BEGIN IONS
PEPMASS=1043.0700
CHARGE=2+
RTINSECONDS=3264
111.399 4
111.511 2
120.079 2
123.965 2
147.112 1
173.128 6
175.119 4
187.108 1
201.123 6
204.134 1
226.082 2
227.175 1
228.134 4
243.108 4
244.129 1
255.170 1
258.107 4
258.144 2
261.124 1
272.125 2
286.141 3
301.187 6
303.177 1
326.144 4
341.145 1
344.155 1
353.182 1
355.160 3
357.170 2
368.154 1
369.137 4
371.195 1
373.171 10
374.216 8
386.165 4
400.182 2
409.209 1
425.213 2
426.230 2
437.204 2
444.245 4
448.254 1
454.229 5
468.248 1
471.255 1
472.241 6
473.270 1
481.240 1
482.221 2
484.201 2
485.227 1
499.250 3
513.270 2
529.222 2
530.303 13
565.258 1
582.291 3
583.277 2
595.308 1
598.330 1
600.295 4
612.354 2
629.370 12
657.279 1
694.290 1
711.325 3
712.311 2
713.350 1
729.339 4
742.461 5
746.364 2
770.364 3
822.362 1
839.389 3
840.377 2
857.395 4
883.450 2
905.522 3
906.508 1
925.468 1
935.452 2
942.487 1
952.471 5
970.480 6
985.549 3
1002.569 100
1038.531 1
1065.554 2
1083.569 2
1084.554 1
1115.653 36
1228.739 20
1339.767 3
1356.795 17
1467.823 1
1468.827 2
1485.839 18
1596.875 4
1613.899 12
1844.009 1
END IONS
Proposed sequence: SLGDVQEQLLPYIVGVAQR (confidence 0.99)
Mods: none | Formula: C93H153N25O29 | Calculated mass: 2084.1266 Da | Mass error: -0.6 ppm | Cleavages seen: 16 of 18 | Source protein: Collagen alpha-3(VI) chain (COL6A3, E1BB91) | Residues: 406-424 | Precursor neutral mass: 2084.125 Da
Ion assignments: 173.128 [a2] | 175.119 [y1] | 201.123 [b2] | 227.175 [internal-LL] | 228.134 [internal-VQ] | 258.107 [internal-QE] | 258.144 [b3] | 261.124 [internal-PY] | 272.125 [internal-GDV] | 286.141 [internal-LGD] | 303.177 [y2] | 353.182 [internal-EQL-H2O] | 355.160 [b4-H2O] | 368.154 [internal-QEQ-H2O] | 371.195 [internal-EQL] | 373.171 [b4] | 374.216 [y3] | 386.165 [internal-QEQ] | 400.182 [internal-GDVQ] | 444.245 [a5] | 454.229 [b5-H2O] | 472.241 [b5] | 499.250 [internal-QEQL] | 530.303 [y5] | 582.291 [b6-H2O] | 583.277 [b6-NH3] | 600.295 [b6] | 629.370 [y6] | 711.325 [b7-H2O] | 712.311 [b7-NH3] | 729.339 [b7] | 742.461 [y7] | 839.389 [b8-H2O] | 840.377 [b8-NH3] | 857.395 [b8] | 905.522 [y8] | 942.487 [a9] | 952.471 [b9-H2O] | 970.480 [b9] | 985.549 [y9-NH3] | 1002.569 [y9] | 1065.554 [b10-H2O] | 1083.569 [b10] | 1115.653 [y10] | 1228.739 [y11] | 1339.767 [y12-NH3] | 1356.795 [y12] | 1467.823 [y13-H2O] | 1468.827 [y13-H2O M+1] | 1485.839 [y13] | 1596.875 [y14-NH3] | 1613.899 [y14]

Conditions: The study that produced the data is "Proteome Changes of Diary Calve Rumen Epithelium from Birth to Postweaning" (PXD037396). The origin of the sample is Bos taurus. Experimental condition: strain: Holstein; material: rumen epithelium. The digesting enzyme was trypsin. Instrument used: Q Exactive HF. Fragmentation used: HCD.